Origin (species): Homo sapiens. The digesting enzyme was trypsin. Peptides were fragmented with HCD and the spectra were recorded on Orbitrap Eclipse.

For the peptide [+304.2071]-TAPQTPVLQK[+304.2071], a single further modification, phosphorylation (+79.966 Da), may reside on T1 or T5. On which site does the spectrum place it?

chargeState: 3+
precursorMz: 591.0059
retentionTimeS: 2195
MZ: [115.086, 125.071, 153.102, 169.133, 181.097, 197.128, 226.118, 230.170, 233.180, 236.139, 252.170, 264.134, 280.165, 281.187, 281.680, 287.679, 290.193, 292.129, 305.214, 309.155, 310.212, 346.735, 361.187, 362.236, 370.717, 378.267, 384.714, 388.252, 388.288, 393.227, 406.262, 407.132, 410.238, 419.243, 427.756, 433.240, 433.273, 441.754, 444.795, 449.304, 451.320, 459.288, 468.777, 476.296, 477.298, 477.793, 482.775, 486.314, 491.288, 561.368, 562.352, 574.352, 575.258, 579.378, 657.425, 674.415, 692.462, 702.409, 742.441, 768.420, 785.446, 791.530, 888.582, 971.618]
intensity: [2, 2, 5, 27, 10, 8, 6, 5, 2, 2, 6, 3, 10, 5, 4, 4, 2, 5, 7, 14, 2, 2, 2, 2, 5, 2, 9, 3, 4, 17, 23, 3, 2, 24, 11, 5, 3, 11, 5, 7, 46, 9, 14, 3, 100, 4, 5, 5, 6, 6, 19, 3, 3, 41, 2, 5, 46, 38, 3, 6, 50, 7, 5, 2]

The residue carrying it is T5: [+304.2071]-TAPQT[+79.9663]PVLQK[+304.2071]. The ions b1 at 406.262, b2 at 477.298 and b4 at 702.409 fit T5 and not T1.

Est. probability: 99%
Fragment annotation:
  169.133 internal PV-28
  197.128 internal PV
  226.118 internal PQ
  281.680 y2-17^2
  290.193 y2^2
  305.214 whole tag
  310.212 internal PVL
  346.735 y3^2
  378.267 a1
  406.262 b1
  407.132 internal PQT[+79.9663]
  444.795 y5^2
  449.304 a2
  451.320 y1
  459.288 b2-18
  477.298 b2
  486.314 y6-98^2
  561.368 y2-18
  562.352 y2-17
  574.352 b3
  579.378 y2
  674.415 a4
  692.462 y3
  702.409 b4
  785.446 b5-98
  791.530 y4
  888.582 y5
  971.618 y6-98